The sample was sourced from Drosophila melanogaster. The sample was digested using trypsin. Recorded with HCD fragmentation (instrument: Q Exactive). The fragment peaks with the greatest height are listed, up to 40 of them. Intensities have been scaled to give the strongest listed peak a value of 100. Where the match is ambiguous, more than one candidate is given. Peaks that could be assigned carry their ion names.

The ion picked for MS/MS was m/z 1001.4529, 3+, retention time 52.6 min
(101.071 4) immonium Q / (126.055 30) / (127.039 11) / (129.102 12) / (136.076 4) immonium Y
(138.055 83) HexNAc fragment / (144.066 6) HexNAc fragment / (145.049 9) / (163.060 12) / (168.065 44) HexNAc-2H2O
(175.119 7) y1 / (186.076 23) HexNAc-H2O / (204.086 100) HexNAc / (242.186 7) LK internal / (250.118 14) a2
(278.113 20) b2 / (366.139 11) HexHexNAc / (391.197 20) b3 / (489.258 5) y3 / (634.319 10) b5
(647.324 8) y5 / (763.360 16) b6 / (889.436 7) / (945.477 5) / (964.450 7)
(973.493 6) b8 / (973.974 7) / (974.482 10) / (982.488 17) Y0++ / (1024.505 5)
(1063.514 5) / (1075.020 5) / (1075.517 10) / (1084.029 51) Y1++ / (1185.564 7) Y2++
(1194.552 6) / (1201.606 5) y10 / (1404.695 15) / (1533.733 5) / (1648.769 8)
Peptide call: NYLKDEPIMVNGTWQR, glycosylated (about 1038 Da of glycan, composition uncertain) [probable]
Neutral mass: 3001.337 Da